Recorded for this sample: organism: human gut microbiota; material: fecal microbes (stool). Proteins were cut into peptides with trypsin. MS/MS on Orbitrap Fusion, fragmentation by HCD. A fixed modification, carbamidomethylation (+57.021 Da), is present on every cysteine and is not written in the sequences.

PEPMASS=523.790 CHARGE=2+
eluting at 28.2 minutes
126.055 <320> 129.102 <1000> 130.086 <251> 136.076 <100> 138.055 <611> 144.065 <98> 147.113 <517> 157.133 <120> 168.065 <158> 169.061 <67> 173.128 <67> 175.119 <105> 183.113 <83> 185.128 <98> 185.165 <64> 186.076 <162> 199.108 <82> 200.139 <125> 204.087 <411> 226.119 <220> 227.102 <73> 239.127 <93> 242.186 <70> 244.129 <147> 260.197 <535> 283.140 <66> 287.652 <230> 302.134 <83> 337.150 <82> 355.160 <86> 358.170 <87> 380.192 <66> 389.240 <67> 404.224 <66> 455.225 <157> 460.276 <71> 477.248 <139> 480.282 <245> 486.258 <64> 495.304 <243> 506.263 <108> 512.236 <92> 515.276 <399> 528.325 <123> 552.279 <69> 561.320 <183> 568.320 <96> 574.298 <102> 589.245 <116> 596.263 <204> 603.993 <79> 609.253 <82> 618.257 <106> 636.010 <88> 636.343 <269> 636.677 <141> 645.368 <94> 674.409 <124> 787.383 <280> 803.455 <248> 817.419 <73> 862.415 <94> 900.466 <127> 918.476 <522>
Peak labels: 147.113 y1 +K; 260.197 y2 +L; 389.240 y3 +E; 460.276 y4 +A; 561.320 y5 +T; 674.409 y6 +I; 803.455 y7 +E; 918.476 y8 +D; 244.129 b2 +KD; 486.258 b4 +EI; 787.383 b7 +TAE; 900.466 b8 +L; 129.102 y1-H2O; 130.086 y1-NH3; 242.186 y2-H2O; 226.119 b2-H2O; 227.102 b2-NH3; 355.160 b3-H2O; 515.276 precursor-NH3++; 302.134 int TAE
Ranked matches:
#1 KDEITAELK [99%]
PTMs: none | Chemical formula: C45H79N11O17 | Explained intensity: 45% | Observed mass: 1045.565 Da | Residues the ladder does not order: none